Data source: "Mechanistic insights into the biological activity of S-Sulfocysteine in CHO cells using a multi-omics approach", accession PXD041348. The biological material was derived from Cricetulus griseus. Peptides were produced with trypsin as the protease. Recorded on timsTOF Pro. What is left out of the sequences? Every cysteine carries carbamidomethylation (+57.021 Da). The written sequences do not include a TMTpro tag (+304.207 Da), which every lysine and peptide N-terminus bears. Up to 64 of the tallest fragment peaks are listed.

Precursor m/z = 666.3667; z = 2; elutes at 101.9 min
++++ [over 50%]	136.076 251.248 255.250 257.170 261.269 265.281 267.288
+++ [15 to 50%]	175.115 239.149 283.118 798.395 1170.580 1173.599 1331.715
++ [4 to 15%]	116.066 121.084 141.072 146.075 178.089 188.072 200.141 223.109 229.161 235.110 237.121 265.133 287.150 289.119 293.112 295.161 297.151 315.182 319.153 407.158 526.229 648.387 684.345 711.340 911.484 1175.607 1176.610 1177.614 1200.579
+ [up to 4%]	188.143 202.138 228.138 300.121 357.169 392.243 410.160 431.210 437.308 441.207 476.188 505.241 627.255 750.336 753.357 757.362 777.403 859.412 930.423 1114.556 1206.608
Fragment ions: 648.387 y5, 392.243 b1, 684.345 b3, 798.395 b4, 911.484 b5, 136.076 immonium Y
Top candidate: SYENLFVR
Match confidence: 90%
Other possibilities: -
Error: -1.3 ppm
Observed mass: 1330.719 Da